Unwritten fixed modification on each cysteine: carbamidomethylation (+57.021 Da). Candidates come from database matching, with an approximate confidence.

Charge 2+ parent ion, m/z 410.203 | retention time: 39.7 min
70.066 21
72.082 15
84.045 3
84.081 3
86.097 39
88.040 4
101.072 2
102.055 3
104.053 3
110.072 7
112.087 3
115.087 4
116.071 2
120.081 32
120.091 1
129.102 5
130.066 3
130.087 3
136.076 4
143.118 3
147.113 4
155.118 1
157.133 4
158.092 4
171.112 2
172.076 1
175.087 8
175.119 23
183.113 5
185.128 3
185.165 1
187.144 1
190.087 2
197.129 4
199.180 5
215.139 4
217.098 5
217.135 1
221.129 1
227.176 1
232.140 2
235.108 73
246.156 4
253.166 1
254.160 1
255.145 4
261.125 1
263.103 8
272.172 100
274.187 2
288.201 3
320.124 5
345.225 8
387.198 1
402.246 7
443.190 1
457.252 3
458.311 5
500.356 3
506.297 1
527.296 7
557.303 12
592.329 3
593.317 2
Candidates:
- DFGLDPR (confidence 0.95)
Mods: none; Monoisotopic mass: 818.3923 Da; Intensity explained: 67%; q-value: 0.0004; Species: Frankia alni; Residues the ladder does not order: D1-F2
Peak assignments:
70.066 21 P immonium
72.082 15 ?
84.045 3 ?
84.081 3 ?
86.097 39 L/I immonium
88.040 4 a1
101.072 2 ?
102.055 3 ?
104.053 3 ?
110.072 7 ?
112.087 3 R-NH3 immonium
115.087 4 ?
116.071 2 ?
120.081 32 F immonium
120.091 1 ?
129.102 5 ?
130.066 3 ?
130.087 3 ?
136.076 4 ?
143.118 3 internal GL-CO
147.113 4 ?
155.118 1 ?
157.133 4 ?
158.092 4 y1-NH3
171.112 2 internal GL
172.076 1 ?
175.087 8 ?
175.119 23 y1
183.113 5 ?
185.128 3 ?
185.165 1 ?
187.144 1 ?
190.087 2 ?
197.129 4 ?
199.180 5 ?
215.139 4 ?
217.098 5 ?
217.135 1 ?
221.129 1 ?
227.176 1 ?
232.140 2 ?
235.108 73 a2
246.156 4 ?
253.166 1 ?
254.160 1 y2-H2O
255.145 4 y2-NH3
261.125 1 ?
263.103 8 b2
272.172 100 y2
274.187 2 ?
288.201 3 ?
320.124 5 b3
345.225 8 ?
387.198 1 y3
402.246 7 ?
443.190 1 ?
457.252 3 ?
458.311 5 ?
500.356 3 ?
506.297 1 ?
527.296 7 ?
557.303 12 y5
592.329 3 ?
593.317 2 ?

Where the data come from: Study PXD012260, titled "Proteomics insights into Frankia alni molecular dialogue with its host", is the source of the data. The origin of the sample is Frankia alni ACN14a. Experimental condition: strain: ACN14a. The peptides come from proteins digested with trypsin. Recorded on Q Exactive.